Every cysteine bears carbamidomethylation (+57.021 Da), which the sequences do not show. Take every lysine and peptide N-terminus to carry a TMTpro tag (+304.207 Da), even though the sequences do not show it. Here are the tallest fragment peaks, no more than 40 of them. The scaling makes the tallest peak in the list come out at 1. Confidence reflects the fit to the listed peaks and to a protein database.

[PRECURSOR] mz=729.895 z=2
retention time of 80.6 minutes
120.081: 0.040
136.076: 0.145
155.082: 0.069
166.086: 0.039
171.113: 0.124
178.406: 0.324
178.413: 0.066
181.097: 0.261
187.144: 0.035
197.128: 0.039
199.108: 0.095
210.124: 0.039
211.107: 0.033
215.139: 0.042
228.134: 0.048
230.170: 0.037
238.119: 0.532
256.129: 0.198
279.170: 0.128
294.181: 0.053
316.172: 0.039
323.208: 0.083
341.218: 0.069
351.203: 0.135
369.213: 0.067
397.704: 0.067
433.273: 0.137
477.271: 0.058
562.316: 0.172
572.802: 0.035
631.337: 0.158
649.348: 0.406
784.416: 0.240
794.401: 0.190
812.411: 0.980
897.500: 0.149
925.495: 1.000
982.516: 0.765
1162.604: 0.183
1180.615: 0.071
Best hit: QESYLGPTLF, 99%
Explained intensity: 86%
Bond coverage: 8 of 9
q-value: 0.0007
Termini: one end was not made by the enzyme
Residues whose order the peaks leave open: P7-T8
Peak identities:
ion	m/z
Imm-F	120.081
Imm-Y	136.076
internal-GP	155.082
y1	166.086
internal-LG	171.113
internal-PT-H2O	181.097
internal-TL-CO	187.144
internal-TL-H2O	197.128
internal-PT	199.108
internal-TL	215.139
internal-GPT-H2O	238.119
internal-GPT	256.129
y2	279.170
internal-LGPT	369.213
b1	433.273
y4	477.271
b2	562.316
b3-H2O	631.337
b3	649.348
a4	784.416
b4-H2O	794.401
b4	812.411
a5	897.500
b5	925.495
b6	982.516
b8-H2O	1162.604
b8	1180.615

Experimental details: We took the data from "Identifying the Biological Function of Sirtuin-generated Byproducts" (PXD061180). Material from Homo sapiens was analysed. Sample conditions: strain: HCT116; material: cell lysate; extract: soluble fraction after 48-58 °C heat gradient; multiplexed treatments: water control, O-acetyl-ADP-ribose, ADP-ribose, nicotinamide, NAD, AMP (1 mM each). Proteins were digested with trypsin. Acquired on Orbitrap Fusion Lumos with HCD.